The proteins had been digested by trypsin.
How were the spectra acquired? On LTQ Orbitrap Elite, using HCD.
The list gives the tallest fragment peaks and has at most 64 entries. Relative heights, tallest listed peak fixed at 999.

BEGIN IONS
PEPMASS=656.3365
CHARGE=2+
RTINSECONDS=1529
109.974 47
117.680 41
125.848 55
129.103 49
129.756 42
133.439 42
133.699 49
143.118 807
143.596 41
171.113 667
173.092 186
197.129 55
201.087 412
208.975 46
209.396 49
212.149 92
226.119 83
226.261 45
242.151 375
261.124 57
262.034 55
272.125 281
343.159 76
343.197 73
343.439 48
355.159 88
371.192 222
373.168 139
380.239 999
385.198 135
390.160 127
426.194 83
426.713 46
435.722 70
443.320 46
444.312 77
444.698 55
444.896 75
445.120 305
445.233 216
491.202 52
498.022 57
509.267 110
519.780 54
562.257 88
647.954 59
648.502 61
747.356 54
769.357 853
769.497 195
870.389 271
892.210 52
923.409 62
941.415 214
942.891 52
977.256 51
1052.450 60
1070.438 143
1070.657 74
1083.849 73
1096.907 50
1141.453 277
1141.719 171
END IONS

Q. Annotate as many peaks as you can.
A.
  212.15 y2 +GK[+8.0142]
  380.24 y4 +PA
  385.20 y7++ +PYE
  435.72 y8++ +T
  171.11 b2 +AV
  242.15 b3 +A
  371.19 b4 +E
  426.71 y8-H2O++
  143.12 a2
  343.20 a4
  226.12 internal PAG
  272.13 internal AEA
  355.16 internal EPAG
  373.17 internal AEAT
  390.16 internal PYE

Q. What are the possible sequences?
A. AVAEATPYEPAGK[+8.0142] (prob. 99%)

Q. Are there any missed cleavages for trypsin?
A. None.

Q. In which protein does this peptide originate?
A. PTS system fructose-specific EIIB'BC component (fruA, P20966), residues 199 to 211.

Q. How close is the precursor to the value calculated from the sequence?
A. The calculated m/z comes out at 656.3372, for an error of -1.0 ppm.

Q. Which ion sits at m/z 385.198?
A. Peak m/z 385.198 -> y7++: the last 7 residues (PYEPAGK), charge 2+.